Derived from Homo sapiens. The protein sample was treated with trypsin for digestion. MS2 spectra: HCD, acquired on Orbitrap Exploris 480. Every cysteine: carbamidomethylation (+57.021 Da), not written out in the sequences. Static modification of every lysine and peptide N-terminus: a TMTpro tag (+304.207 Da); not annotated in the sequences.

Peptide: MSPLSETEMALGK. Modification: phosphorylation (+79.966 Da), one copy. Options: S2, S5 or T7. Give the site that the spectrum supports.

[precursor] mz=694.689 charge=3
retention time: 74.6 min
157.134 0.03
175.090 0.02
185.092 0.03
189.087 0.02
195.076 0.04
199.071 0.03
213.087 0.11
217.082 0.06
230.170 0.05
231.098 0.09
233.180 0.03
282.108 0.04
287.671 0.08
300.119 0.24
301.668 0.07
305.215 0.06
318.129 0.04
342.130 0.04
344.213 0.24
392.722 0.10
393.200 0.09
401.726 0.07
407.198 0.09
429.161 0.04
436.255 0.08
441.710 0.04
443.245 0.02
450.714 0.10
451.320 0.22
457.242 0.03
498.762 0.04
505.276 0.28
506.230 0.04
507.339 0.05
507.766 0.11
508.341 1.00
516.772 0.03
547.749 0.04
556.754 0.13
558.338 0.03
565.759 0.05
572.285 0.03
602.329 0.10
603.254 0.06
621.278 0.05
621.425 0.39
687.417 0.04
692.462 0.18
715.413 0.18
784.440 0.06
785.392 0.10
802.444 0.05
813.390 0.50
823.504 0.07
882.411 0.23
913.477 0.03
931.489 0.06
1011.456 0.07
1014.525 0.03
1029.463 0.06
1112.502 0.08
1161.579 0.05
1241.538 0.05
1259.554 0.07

b2 at 603.254 and b4 at 813.390 will fit S2 but will not fit S5. What is seen for b2 at 603.254, b4 at 813.390 and b6 at 1029.463 fits S2 and does not fit T7. MS(+79.97)PLSETEMALGK, modified at S2.

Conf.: firm
Peak identities:
451.320	y1
508.341	y2
621.425	y3
692.462	y4
823.504	y5
436.255	b1
603.254	b2
813.390	b4
1029.463	b6
1259.554	b8
505.276	b2-H3PO4
602.329	b3-H3PO4
715.413	b4-H3PO4
802.444	b5-H3PO4
882.411	b5-H2O
931.489	b6-H3PO4
1011.456	b6-H2O
1112.502	b7-H2O
1161.579	b8-H3PO4
1241.538	b8-H2O
785.392	a4
189.087	int SE-CO
199.071	int SE-H2O
213.087	int ET-H2O
217.082	int SE
231.098	int ET
300.119	int SET-H2O
318.129	int SET
305.215	whole tag